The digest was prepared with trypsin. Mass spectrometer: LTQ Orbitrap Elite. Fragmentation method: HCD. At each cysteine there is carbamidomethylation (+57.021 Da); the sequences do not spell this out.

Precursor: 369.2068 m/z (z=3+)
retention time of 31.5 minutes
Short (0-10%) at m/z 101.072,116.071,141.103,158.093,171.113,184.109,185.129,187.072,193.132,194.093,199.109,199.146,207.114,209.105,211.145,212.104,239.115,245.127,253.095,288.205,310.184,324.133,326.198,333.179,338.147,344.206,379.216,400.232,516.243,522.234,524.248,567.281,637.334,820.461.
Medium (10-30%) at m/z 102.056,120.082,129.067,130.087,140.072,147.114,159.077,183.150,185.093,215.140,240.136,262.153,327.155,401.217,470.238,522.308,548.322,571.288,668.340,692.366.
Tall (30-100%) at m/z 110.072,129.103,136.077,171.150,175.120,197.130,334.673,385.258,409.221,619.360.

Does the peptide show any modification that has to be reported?
No modifications to list.

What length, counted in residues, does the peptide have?
Peptide length = 9 residues.

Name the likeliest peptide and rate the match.
1. QTEKPLFSR [99%]

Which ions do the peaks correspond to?
409.221 (y3) | 175.120 (y1) | 619.360 (y5) | 120.082 (imm F) | 262.153 (y2) | 522.308 (y4) | 102.056 (imm E) | 212.104 (b2-H2O) | 310.184 (y5²⁺) | 101.072 (a1) | 158.093 (y1-NH3) | 245.127 (y2-NH3) | 567.281 (b5-NH3)